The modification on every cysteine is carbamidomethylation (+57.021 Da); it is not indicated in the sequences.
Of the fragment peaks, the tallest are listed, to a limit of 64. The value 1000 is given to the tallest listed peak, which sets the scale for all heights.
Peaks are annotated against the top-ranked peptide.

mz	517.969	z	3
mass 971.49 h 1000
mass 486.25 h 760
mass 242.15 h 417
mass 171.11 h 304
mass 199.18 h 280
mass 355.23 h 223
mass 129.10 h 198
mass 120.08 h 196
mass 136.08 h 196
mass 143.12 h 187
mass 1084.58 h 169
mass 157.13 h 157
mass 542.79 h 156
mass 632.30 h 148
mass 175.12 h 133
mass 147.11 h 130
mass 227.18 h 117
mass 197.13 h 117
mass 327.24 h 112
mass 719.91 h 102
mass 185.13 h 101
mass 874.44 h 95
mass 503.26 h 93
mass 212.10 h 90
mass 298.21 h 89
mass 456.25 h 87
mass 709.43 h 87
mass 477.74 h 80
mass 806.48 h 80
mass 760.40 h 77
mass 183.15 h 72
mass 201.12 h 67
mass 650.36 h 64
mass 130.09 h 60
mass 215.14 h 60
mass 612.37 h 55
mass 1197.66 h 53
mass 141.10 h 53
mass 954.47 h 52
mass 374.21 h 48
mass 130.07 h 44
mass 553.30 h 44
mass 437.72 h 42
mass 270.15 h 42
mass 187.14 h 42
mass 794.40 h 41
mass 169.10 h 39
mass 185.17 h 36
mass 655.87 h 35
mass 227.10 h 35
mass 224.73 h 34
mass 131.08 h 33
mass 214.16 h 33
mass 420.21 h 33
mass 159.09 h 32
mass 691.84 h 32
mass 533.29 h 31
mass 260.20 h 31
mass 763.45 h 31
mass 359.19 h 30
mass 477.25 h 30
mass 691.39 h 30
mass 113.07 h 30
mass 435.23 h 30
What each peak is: {"143.12": "a2", "157.13": "int(AI-CO)", "171.11": "b2", "175.12": "y1", "185.13": "int(AI)", "199.18": "int(II-CO)", "212.10": "int(PN)", "214.16": "a3", "227.18": "int(II)", "242.15": "b3", "298.21": "int(AII)", "327.24": "a4", "355.23": "b4", "374.21": "y3", "437.72": "y7^2+", "477.25": "y8-H2O^2+", "477.74": "y8-NH3^2+", "486.25": "y8^2+", "503.26": "y4", "542.79": "y9^2+", "632.30": "y5", "655.87": "y11^2+", "691.39": "y12^2+", "719.91": "y13^2+", "760.40": "y6", "874.44": "y7", "954.47": "y8-NH3", "971.49": "y8", "1084.58": "y9", "1197.66": "y10"}
Shortlist:
#1 LGAIIIPNKEEAQR: 99%
PTMs: none
Chemical formula: C68H118N20O21
Calculated monoisotopic mass: 1550.8780 Da
Share of listed intensity explained: 70%
Neutral mass: 1550.885 Da
Order not fixed by the main ion series: A12-Q13

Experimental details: Conditions of this sample: organism: Arabidopsis thaliana; strain: Col-0; material: purified chloroplasts from rosette leaves; time: about 9 weeks after sowing; medium: potting mix, short day (10 h light); extract: PreOmics iST lysis, S-trap tryptic digest. Cleaved with trypsin. MS/MS on Q Exactive HF, fragmentation by HCD.